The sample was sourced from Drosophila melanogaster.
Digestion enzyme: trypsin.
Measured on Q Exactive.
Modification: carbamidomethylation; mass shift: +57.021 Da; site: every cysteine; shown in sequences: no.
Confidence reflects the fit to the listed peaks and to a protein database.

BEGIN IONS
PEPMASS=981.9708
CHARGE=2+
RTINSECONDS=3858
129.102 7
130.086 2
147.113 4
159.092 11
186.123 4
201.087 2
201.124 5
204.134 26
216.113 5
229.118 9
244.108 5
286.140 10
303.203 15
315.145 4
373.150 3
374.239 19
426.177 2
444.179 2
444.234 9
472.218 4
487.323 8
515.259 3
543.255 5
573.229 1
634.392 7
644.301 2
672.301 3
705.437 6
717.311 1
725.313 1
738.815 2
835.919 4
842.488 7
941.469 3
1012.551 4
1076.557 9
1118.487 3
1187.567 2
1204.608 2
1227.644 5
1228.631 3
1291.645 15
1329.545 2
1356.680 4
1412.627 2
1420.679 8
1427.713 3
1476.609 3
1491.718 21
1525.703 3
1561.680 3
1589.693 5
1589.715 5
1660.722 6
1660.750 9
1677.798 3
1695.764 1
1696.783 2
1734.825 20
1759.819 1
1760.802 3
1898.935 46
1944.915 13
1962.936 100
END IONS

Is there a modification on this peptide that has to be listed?
Yes. Modification list: oxidation on M10.

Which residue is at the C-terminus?
K (lysine).

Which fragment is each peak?
m/z 147.113: y1 +K
m/z 204.134: y2 +G
m/z 303.203: y3 +V
m/z 374.239: y4 +A
m/z 487.323: y5 +L
m/z 634.392: y6 +F
m/z 705.437: y7 +A
m/z 842.488: y8 +H
m/z 1076.557: y10 +SM[Oxidation]
m/z 1204.608: y11 +Q
m/z 1291.645: y12 +S
m/z 1420.679: y13 +E
m/z 1491.718: y14 +A
m/z 1677.798: y15 +W
m/z 1734.825: y16 +G
m/z 229.118: b2 +VE
m/z 286.140: b3 +G
m/z 472.218: b4 +W
m/z 543.255: b5 +A
m/z 672.301: b6 +E
m/z 1329.545: b12
m/z 1476.609: b13 +F
m/z 738.815: b13++
m/z 1589.715: b14 +L
m/z 1660.750: b15 +A
m/z 1759.819: b16 +V
m/z 129.102: y1-H2O
m/z 130.086: y1-NH3
m/z 186.123: y2-H2O
m/z 1012.551: y10-CH4SO
m/z 1227.644: y12-CH4SO
m/z 1356.680: y13-CH4SO
m/z 1412.627: b13-CH4SO
m/z 1525.703: b14-CH4SO
m/z 201.124: a2
m/z 515.259: a5
m/z 644.301: a6
m/z 1962.936: precursor
m/z 201.087: internal-AE
m/z 216.113: internal-GW-CO
m/z 244.108: internal-GW
m/z 315.145: internal-GWA
m/z 373.150: internal-EGW
m/z 159.092: immonium W

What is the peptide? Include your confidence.
1. VEGWAESQSM[Oxidation]HAFLAVGK - 99%

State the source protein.
Cytosol aminopeptidase (S-Lap1, Q9VSM6), residues 266 to 283; number of other genes with the same peptide: 1.

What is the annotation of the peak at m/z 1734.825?
m/z: 1734.825 | Ion: y16 | Description: the last 16 residues (GWAESQSMHAFLAVGK), charge 1+